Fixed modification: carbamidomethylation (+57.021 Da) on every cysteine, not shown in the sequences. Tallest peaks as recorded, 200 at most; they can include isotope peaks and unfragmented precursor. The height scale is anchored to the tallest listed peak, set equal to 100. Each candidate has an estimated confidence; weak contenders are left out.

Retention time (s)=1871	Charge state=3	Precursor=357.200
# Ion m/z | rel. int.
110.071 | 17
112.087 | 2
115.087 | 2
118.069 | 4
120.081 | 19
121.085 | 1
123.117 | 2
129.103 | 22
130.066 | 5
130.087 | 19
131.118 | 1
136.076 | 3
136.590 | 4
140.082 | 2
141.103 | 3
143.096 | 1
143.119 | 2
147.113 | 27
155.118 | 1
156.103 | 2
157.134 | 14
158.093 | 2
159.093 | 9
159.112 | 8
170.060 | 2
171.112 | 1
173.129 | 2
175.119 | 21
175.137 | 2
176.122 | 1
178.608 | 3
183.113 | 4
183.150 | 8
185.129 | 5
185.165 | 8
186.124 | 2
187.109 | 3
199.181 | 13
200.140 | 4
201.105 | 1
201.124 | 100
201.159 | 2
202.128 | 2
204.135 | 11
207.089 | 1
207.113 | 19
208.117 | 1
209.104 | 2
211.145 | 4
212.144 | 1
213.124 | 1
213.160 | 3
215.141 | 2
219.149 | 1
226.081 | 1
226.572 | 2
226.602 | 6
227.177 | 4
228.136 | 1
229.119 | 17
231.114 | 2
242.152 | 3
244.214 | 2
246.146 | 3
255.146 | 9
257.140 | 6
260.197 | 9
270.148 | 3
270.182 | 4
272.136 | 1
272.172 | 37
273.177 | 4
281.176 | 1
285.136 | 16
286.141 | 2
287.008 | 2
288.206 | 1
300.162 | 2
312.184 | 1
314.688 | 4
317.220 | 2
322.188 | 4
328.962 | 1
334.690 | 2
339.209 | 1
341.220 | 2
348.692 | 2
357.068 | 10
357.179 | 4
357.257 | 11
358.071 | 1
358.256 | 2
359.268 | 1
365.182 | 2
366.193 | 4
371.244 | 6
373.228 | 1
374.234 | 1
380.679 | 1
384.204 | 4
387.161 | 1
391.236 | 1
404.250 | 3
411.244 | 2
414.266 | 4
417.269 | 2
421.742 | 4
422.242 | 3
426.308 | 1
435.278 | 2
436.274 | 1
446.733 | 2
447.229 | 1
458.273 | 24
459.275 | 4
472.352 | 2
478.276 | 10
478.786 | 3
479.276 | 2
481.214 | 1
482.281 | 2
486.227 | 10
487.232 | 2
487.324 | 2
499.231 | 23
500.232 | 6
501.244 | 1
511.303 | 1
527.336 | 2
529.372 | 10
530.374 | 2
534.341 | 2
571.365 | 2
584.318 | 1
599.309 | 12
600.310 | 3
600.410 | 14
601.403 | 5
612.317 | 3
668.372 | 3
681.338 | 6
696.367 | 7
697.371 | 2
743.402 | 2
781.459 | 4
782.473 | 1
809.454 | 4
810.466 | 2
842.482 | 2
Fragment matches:
175.119 → y1 +R
272.172 → y2 +P
136.590 → y2(2+)
371.244 → y3 +V
186.124 → y3(2+)
458.273 → y4 +S
285.136 → b2 +HF
384.204 → b3 +V
499.231 → b4 +D
612.317 → b5 +I
158.093 → y1-NH3
255.146 → y2-NH3
668.372 → y6-H2O
334.690 → y6-H2O(2+)
366.193 → b3-H2O
681.338 → b6-H2O
257.140 → a2
584.318 → a5
110.071 → imm(H)
112.087 → imm(R-NH3)
120.081 → imm(F)
121.085 → imm(F) isotope
176.122 → y1 isotope
273.177 → y2 isotope
286.141 → b2 isotope
459.275 → y4 isotope
500.232 → b4 isotope
Best candidate: HFVDISVPR 0.99
Monoisotopic mass: 1068.5716 Da
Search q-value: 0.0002
Neutral mass: 1068.578 Da
Order taken from the database: H1-F2

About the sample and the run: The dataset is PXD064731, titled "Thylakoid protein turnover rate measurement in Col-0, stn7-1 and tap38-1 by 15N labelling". The sample was prepared from Arabidopsis thaliana. The proteins had been digested by trypsin. Peptides were fragmented with HCD and the spectra were recorded on Orbitrap Exploris 240.